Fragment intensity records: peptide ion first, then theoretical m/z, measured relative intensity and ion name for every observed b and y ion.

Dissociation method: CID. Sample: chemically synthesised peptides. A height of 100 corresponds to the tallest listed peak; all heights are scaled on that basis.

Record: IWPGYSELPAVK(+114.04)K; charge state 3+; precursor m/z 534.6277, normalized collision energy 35
[
1) 300.171 : 23% "b2+"
2) 328.708 : 23% "y5++"
3) 385.250 : 2% "y6++"
4) 389.251 : 1% "y2+"
5) 488.319 : 8% "y3+"
6) 493.287 : 1% "y8++"
7) 559.356 : 2% "y4+"
8) 617.308 : 1% "b5+"
9) 651.856 : 100% "y11++"
10) 656.409 : 24% "y5+"
11) 744.896 : 2% "y12++"
12) 833.383 : 12% "b7+"
13) 946.467 : 6% "b8+"
]

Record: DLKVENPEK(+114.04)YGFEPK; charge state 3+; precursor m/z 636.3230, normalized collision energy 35
[
1) 228.644 : 1% "b4++"
2) 229.118 : 4% "b2+"
3) 244.166 : 32% "y2+"
4) 260.642 : 4% "y4++"
5) 357.213 : 6% "b3+"
6) 373.208 : 7% "y3+"
7) 398.714 : 4% "b7++"
8) 456.282 : 12% "b4+"
9) 463.235 : 4% "b8++"
10) 491.753 : 15% "y7++"
11) 520.277 : 10% "y4+"
12) 556.275 : 9% "y8++"
13) 577.298 : 55% "y5+"
14) 584.304 : 28% "b9++"
15) 585.324 : 28% "b5+"
16) 604.801 : 100% "y9++"
17) 661.822 : 20% "y10++"
18) 665.836 : 9% "b10++"
19) 694.346 : 5% "b11++"
20) 699.367 : 55% "b6+"
21) 726.344 : 10% "y11++"
22) 740.361 : 83% "y6+"
23) 767.880 : 9% "b12++"
24) 775.878 : 41% "y12++"
25) 796.420 : 4% "b7+"
26) 832.402 : 43% "b13++"
27) 839.925 : 37% "y13++"
28) 880.928 : 7% "b14++"
29) 896.467 : 4% "y14++"
30) 925.463 : 15% "b8+"
31) 982.499 : 24% "y7+"
32) 1167.600 : 2% "b9+"
33) 1208.595 : 4% "y9+"
]

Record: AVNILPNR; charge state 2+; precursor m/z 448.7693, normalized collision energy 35
[
1) 171.113 : 13% "b2+"
2) 285.156 : 19% "b3+"
3) 363.716 : 42% "y6++"
4) 386.215 : 100% "y3+"
5) 398.240 : 50% "b4+"
6) 413.251 : 2% "y7++"
7) 499.299 : 95% "y4+"
8) 511.324 : 61% "b5+"
9) 612.383 : 20% "y5+"
10) 726.426 : 54% "y6+"
]

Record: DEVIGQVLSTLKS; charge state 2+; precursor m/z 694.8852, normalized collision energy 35
[
1) 234.145 : 6% "y2+"
2) 245.077 : 17% "b2+"
3) 344.145 : 34% "b3+"
4) 347.229 : 3% "y3+"
5) 374.234 : 2% "y7++"
6) 438.263 : 1% "y8++"
7) 448.277 : 15% "y4+"
8) 457.229 : 23% "b4+"
9) 466.774 : 1% "y9++"
10) 514.251 : 7% "b5+"
11) 523.316 : 4% "y10++"
12) 535.309 : 56% "y5+"
13) 572.850 : 18% "y11++"
14) 637.372 : 8% "y12++"
15) 642.309 : 100% "b6+"
16) 648.393 : 27% "y6+"
17) 741.378 : 28% "b7+"
18) 747.461 : 10% "y7+"
19) 854.462 : 60% "b8+"
20) 875.520 : 8% "y8+"
21) 932.541 : 59% "y9+"
22) 941.494 : 22% "b9+"
23) 1042.542 : 5% "b10+"
24) 1045.625 : 30% "y10+"
25) 1144.694 : 12% "y11+"
26) 1155.626 : 35% "b11+"
]

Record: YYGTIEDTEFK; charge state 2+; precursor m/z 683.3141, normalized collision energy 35
[
1) 294.181 : 5% "y2+"
2) 327.134 : 20% "b2+"
3) 384.155 : 5% "b3+"
4) 423.224 : 2% "y3+"
5) 485.203 : 8% "b4+"
6) 524.271 : 5% "y4+"
7) 598.287 : 7% "b5+"
8) 601.782 : 6% "y10++"
9) 639.298 : 11% "y5+"
10) 727.330 : 2% "b6+"
11) 768.341 : 34% "y6+"
12) 842.357 : 3% "b7+"
13) 881.425 : 29% "y7+"
14) 982.473 : 9% "y8+"
15) 1039.494 : 100% "y9+"
16) 1072.447 : 4% "b9+"
17) 1202.558 : 4% "y10+"
18) 1219.515 : 2% "b10+"
]

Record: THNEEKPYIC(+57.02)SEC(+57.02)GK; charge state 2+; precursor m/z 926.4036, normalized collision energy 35
[
1) 353.157 : 4% "b3+"
2) 364.165 : 7% "y3+"
3) 482.199 : 10% "b4+"
4) 493.208 : 2% "y4+"
5) 580.240 : 8% "y5+"
6) 611.242 : 24% "b5+"
7) 621.286 : 1% "y10++"
8) 685.808 : 2% "y11++"
9) 739.337 : 21% "b6+"
10) 740.270 : 29% "y6+"
11) 750.329 : 2% "y12++"
12) 807.350 : 28% "y13++"
13) 824.840 : 4% "b13++"
14) 836.390 : 2% "b7+"
15) 853.354 : 14% "y7+"
16) 875.880 : 9% "y14++"
17) 999.453 : 6% "b8+"
18) 1016.418 : 3% "y8+"
19) 1112.537 : 14% "b9+"
20) 1113.470 : 100% "y9+"
21) 1241.565 : 20% "y10+"
22) 1272.568 : 5% "b10+"
23) 1359.600 : 1% "b11+"
24) 1370.608 : 10% "y11+"
25) 1488.642 : 7% "b12+"
26) 1499.651 : 6% "y12+"
27) 1613.693 : 9% "y13+"
]

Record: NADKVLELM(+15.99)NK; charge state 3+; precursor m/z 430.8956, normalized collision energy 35
[
1) 147.113 : 3% "y1+"
2) 204.599 : 1% "y3++"
3) 215.108 : 5% "b4++"
4) 261.156 : 36% "y2+"
5) 264.642 : 6% "b5++"
6) 301.114 : 2% "b3+"
7) 321.184 : 66% "b6++"
8) 325.663 : 12% "y5++"
9) 382.205 : 47% "y6++"
10) 385.706 : 54% "b7++"
11) 408.191 : 37% "y3+"
12) 442.248 : 10% "b8++"
13) 495.786 : 5% "y8++"
14) 515.766 : 14% "b9++"
15) 521.275 : 86% "y4+"
16) 528.278 : 59% "b5+"
17) 553.300 : 32% "y9++"
18) 572.787 : 5% "b10++"
19) 588.818 : 34% "y10++"
20) 641.362 : 23% "b6+"
21) 650.318 : 100% "y5+"
22) 763.402 : 13% "y6+"
23) 770.404 : 11% "b7+"
24) 862.470 : 4% "y7+"
]

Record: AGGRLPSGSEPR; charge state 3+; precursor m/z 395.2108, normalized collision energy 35
[
1) 129.066 : 9% "b2+"
2) 175.119 : 1% "y1+"
3) 228.140 : 2% "b5++"
4) 244.627 : 3% "y4++"
5) 272.172 : 75% "y2+"
6) 273.138 : 14% "y5++"
7) 276.666 : 18% "b6++"
8) 320.182 : 18% "b7++"
9) 342.188 : 2% "b4+"
10) 348.693 : 10% "b8++"
11) 365.180 : 18% "y7++"
12) 401.214 : 5% "y3+"
13) 421.722 : 1% "y8++"
14) 455.272 : 15% "b5+"
15) 456.730 : 26% "b10++"
16) 488.246 : 11% "y4+"
17) 499.773 : 2% "y9++"
18) 528.283 : 50% "y10++"
19) 545.268 : 23% "y5+"
20) 556.794 : 100% "y11++"
21) 632.300 : 11% "y6+"
22) 639.357 : 5% "b7+"
23) 696.379 : 3% "b8+"
]

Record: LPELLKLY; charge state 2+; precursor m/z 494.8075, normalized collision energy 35
[
1) 182.081 : 41% "y1+"
2) 211.144 : 3% "b2+"
3) 268.676 : 1% "y4++"
4) 295.165 : 17% "y2+"
5) 340.187 : 1% "b3+"
6) 347.729 : 3% "b6++"
7) 404.271 : 41% "b7++"
8) 423.260 : 1% "y3+"
9) 438.265 : 32% "y7++"
10) 453.271 : 1% "b4+"
11) 694.450 : 31% "b6+"
12) 778.471 : 9% "y6+"
13) 807.534 : 100% "b7+"
14) 875.524 : 12% "y7+"
]

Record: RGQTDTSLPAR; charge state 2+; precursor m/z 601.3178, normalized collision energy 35
[
1) 175.119 : 5% "y1+"
2) 343.209 : 10% "y3+"
3) 443.236 : 5% "b4+"
4) 456.293 : 8% "y4+"
5) 514.262 : 3% "b10++"
6) 523.267 : 3% "y10++"
7) 543.325 : 5% "y5+"
8) 558.263 : 88% "b5+"
9) 644.373 : 100% "y6+"
10) 659.311 : 3% "b6+"
11) 746.343 : 7% "b7+"
12) 759.400 : 5% "y7+"
13) 859.427 : 40% "b8+"
14) 860.447 : 15% "y8+"
15) 988.506 : 3% "y9+"
16) 1027.517 : 22% "b10+"
17) 1045.527 : 18% "y10+"
]

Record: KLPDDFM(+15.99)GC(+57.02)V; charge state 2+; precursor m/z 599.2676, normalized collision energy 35
[
1) 242.186 : 21% "b2+"
2) 278.117 : 4% "y2+"
3) 335.138 : 10% "y3+"
4) 339.239 : 1% "b3+"
5) 432.202 : 2% "b7++"
6) 454.266 : 9% "b4+"
7) 460.713 : 3% "b8++"
8) 482.174 : 19% "y4+"
9) 540.728 : 100% "b9++"
10) 569.293 : 12% "b5+"
11) 629.242 : 9% "y5+"
12) 716.361 : 9% "b6+"
13) 744.269 : 6% "y6+"
14) 859.296 : 3% "y7+"
15) 863.397 : 27% "b7+"
16) 920.418 : 8% "b8+"
17) 956.349 : 73% "y8+"
18) 1080.449 : 9% "b9+"
]